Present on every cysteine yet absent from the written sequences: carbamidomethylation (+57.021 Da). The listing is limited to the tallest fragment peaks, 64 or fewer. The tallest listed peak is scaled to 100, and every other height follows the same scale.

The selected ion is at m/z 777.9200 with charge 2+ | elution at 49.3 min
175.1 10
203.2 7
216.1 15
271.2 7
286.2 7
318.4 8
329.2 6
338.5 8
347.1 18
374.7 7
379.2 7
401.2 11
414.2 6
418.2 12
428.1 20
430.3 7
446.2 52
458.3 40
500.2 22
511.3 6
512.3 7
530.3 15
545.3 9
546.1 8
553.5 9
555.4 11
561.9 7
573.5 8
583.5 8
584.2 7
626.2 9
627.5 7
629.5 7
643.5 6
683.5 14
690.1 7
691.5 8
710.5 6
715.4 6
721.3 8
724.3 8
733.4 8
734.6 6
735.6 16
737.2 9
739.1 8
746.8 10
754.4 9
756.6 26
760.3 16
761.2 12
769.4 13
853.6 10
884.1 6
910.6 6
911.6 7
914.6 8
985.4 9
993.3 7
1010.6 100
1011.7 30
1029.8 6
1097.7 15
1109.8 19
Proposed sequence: SGAMVVPVKIDGPER
Match probability: 99%
Error: +1.2 ppm; Share of listed intensity explained: 44%; Backbone bonds with an ion: 7 of 14; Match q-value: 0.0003
Peak annotations: 175.1 is y1, 216.1 is b3, 286.2 is y2-H2O, 329.2 is b4-H2O, 347.1 is b4, 401.2 is y3, 418.2 is a5, 446.2 is b5, 458.3 is y4, 545.3 is b6, 555.4 is y10^2 or y5-H2O, 1010.6 is y9, 1011.7 is y9 iso1, 1097.7 is b11, 1109.8 is y10

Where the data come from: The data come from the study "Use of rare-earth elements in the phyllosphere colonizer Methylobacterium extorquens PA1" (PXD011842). Sample: Methylorubrum extorquens PA1. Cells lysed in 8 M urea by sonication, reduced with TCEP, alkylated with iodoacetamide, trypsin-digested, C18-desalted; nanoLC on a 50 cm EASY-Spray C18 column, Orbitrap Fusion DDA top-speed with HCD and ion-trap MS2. Recorded for this sample: strain: PA1; material: bacterial cells. The proteins underwent trypsin digestion. Acquisition details: instrument Orbitrap Fusion, fragmentation HCD. MS2 resolution: low (0.5 m/z tolerance).